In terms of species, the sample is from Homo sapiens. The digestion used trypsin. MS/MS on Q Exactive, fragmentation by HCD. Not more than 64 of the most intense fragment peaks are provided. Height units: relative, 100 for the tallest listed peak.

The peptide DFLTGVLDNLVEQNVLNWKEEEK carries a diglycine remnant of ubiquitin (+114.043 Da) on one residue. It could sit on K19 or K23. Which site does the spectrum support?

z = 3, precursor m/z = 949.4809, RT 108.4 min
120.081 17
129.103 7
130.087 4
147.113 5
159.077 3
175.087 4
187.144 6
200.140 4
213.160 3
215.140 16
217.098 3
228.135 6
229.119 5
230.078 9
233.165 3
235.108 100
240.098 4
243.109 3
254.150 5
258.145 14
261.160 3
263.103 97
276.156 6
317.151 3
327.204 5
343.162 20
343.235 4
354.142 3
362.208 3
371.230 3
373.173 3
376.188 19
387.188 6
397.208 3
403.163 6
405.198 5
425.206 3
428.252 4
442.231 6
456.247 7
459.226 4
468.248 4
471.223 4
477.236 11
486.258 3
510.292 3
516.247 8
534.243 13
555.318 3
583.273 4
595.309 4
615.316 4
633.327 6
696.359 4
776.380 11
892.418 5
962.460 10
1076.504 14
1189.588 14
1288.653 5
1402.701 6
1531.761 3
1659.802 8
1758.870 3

Agreement with y1 at 147.113, y2 at 276.156 and y4 at 534.243 is found for K19 but not for K23. The modification is assigned to K19: DFLTGVLDNLVEQNVLNWK(gg)EEEK.

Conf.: 99%
Fragment assignments: 120.08 [imm. F]; 129.10 [y1-H2O]; 130.09 [y1-NH3]; 147.11 [y1]; 159.08 [internal TG]; 187.14 [internal LT-CO]; 200.14 [internal NL-CO]; 213.16 [internal VL]; 215.14 [internal LT]; 228.14 [internal NL]; 229.12 [internal LD]; 230.08 [internal DN]; 233.17 [internal FL-CO]; 235.11 [a2]; 243.11 [internal QN]; 258.15 [y2-H2O]; 261.16 [internal FL]; 263.10 [b2]; 276.16 [y2]; 327.20 [internal NLV]; 343.16 [internal LDN]; 362.21 [internal FLT]; 371.23 [internal LTGV]; 376.19 [b3]; 387.19 [y3-H2O]; 405.20 [y3]; 442.23 [internal VLDN]; 456.25 [internal LDNL]; 459.23 [b4-H2O]; 471.22 [internal VEQN]; 477.24 [b4]; 516.25 [b5-H2O]; 534.24 [y4]; 615.32 [b6-H2O]; 633.33 [b6]; 776.38 [y5]; 962.46 [y6]; 1076.50 [y7]; 1189.59 [y8]; 1288.65 [y9]; 1402.70 [y10]; 1659.80 [y12]; 1758.87 [y13]